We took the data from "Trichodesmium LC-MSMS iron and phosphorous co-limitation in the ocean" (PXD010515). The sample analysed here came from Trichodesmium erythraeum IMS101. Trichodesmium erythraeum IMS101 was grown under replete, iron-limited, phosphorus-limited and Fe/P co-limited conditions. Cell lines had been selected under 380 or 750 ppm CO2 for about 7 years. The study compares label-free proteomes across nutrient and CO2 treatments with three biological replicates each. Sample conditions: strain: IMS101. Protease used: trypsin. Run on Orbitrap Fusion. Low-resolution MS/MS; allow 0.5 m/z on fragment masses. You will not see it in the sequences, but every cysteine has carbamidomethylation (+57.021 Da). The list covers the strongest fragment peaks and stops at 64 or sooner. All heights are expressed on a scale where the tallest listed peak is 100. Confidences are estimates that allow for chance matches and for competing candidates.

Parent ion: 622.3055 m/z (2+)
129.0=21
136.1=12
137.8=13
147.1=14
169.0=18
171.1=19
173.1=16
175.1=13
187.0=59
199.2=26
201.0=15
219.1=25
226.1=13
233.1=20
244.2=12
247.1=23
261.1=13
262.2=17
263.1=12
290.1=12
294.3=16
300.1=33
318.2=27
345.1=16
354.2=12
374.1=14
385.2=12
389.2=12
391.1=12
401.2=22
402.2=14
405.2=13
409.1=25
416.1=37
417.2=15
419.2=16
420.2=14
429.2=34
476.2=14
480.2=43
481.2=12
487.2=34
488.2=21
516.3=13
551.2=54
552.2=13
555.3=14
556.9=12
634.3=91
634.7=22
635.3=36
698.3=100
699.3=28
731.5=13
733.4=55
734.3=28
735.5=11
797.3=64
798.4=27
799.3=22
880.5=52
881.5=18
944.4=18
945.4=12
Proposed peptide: EGLFVFAAM[Oxidation]DK [confident, 99%]
Calculated monoisotopic mass: 1242.5955 Da | Share of listed intensity explained: 40% | Cleavages seen: 9 of 10 | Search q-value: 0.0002 | From protein: 3-hydroxyacyl-[acyl-carrier-protein] dehydratase FabZ (fabZ, Q10ZA2) | Position in protein: 112-122 | Precursor neutral mass: 1242.596 Da | Order not shown by the fragments: E1-G2
Marked peaks: 129.0 is y1-H2O, 147.1 is y1, 169.0 is b2-H2O, 187.0 is b2, 262.2 is y2, 300.1 is b3, 391.1 is y3-H2O, 409.1 is y3, 419.2 is a4, 429.2 is b4-H2O, 480.2 is y4, 481.2 is y4 M+1, 551.2 is y5, 552.2 is y5 M+1, 698.3 is y6, 699.3 is y6 M+1, 797.3 is y7, 798.4 is y7 M+1, 944.4 is y8, 945.4 is y8 M+1